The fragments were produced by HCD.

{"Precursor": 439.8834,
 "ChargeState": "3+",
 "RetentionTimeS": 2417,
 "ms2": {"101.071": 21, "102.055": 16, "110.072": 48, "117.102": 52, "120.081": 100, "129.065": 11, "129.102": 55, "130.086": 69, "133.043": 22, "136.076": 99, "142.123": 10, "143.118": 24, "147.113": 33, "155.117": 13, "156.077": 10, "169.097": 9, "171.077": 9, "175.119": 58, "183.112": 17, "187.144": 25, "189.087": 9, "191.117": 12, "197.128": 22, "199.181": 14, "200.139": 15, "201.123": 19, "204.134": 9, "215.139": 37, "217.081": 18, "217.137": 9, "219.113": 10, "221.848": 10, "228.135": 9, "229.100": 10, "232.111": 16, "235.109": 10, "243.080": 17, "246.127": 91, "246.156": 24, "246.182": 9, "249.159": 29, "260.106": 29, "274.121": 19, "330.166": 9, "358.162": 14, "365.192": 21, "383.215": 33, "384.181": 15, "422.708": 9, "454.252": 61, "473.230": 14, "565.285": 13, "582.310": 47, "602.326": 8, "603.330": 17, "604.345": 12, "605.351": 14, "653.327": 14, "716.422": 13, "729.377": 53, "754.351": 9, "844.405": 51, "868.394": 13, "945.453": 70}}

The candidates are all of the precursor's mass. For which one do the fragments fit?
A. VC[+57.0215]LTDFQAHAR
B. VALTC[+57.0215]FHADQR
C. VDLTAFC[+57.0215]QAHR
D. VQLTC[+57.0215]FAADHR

Final answer: A, VC[+57.0215]LTDFQAHAR. Tally of matched b and y ions: 12 for A, 1 for B, 2 for C and 2 for D.

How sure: 99%
Annotated peaks: 175.119: y1; 246.156: y2; 383.215: y3; 454.252: y4; 582.310: y5; 729.377: y6; 365.192: y6++; 844.405: y7; 422.708: y7++; 945.453: y8; 473.230: y8++; 260.106: b2; 219.113: y4-NH3++; 565.285: y5-NH3; 232.111: a2; 330.166: LTD internal; 101.071: imm Q; 110.072: imm H; 120.081: imm F; 133.043: imm C(cam)